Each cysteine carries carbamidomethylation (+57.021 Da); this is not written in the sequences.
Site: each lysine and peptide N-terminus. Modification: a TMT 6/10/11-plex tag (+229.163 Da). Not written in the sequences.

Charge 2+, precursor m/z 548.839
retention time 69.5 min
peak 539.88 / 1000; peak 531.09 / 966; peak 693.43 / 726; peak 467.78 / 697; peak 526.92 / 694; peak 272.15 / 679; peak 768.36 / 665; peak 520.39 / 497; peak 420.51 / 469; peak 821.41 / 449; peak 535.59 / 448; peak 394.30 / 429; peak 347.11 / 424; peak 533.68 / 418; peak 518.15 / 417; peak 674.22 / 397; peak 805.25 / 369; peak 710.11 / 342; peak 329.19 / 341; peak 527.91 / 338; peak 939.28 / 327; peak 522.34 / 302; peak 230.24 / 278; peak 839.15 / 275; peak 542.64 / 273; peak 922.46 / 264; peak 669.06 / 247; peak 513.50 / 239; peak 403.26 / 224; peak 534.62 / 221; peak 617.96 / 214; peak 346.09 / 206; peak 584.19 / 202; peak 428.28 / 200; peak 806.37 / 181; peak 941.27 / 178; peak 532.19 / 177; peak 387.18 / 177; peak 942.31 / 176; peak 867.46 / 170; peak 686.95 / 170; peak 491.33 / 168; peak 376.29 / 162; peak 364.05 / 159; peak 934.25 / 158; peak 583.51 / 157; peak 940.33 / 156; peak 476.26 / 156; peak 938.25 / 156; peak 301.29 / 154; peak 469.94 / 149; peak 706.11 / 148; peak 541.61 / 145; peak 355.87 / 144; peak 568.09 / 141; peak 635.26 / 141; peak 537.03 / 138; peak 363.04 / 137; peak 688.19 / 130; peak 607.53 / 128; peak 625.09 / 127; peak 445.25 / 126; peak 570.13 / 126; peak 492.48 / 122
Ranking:
  VVVFFTR	almost certain, 98%
Explained intensity: 18%; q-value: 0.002; From protein: SPRY domain containing 3 (Spryd3, E9Q9B3)
Assigned peaks: {"prec-H2O(2+)": 539.88, "y6": 768.36, "b5": 821.41, "b4": 674.22, "b1": 329.19, "b6": 922.46, "b2": 428.28, "y4": 570.13}

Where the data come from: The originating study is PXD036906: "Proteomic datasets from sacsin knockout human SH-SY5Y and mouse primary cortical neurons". Origin (species): Mus musculus. Protease for the digest: trypsin. Fragmentation used: CID. The fragment scans are low resolution (about ±0.5 m/z).